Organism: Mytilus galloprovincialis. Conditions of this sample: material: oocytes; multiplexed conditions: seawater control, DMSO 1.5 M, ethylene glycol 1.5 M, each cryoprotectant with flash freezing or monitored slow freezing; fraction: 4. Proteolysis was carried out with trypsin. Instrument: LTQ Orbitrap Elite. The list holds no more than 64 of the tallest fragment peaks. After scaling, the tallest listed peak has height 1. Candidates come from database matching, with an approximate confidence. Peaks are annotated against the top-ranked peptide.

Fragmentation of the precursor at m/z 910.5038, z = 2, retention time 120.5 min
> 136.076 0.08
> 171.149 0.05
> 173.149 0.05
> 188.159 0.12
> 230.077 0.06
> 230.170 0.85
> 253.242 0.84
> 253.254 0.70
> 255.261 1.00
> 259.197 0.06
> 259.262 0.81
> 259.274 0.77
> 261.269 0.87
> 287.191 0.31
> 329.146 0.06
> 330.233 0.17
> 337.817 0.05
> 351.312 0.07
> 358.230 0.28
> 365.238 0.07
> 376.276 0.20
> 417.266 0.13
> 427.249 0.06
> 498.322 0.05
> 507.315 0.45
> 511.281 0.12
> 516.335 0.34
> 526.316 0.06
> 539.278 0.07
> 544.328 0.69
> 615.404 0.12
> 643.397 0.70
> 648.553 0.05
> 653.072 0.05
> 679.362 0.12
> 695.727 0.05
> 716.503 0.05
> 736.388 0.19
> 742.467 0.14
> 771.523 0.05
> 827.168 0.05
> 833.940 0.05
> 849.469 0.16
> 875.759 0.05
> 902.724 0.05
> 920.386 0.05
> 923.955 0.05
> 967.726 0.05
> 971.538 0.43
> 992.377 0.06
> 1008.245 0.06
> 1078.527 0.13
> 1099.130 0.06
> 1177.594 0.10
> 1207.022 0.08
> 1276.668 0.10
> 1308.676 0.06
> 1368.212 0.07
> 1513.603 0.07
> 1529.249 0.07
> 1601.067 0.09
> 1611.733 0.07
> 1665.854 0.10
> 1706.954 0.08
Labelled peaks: 230.077 int. GGD, 230.170 tag ion, 259.197 a1, 287.191 b1, 329.146 int. VND, 330.233 a2, 358.230 b2, 376.276 y1, 417.266 a3, 427.249 b3-H2O, 507.315 y2, 516.335 a4, 526.316 b4-H2O, 544.328 b4, 615.404 a5, 643.397 b5, 679.362 y4, 736.388 y5, 742.467 b6, 849.469 y6, 971.538 b8, 1078.527 y8, 1177.594 y9, 1276.668 y10
Match: (+229.16)-GASVVVNDLGGDMK(+229.16)
Conf.: 99%
Alternative assignments: n/a
Precursor mass error: +0.8 ppm
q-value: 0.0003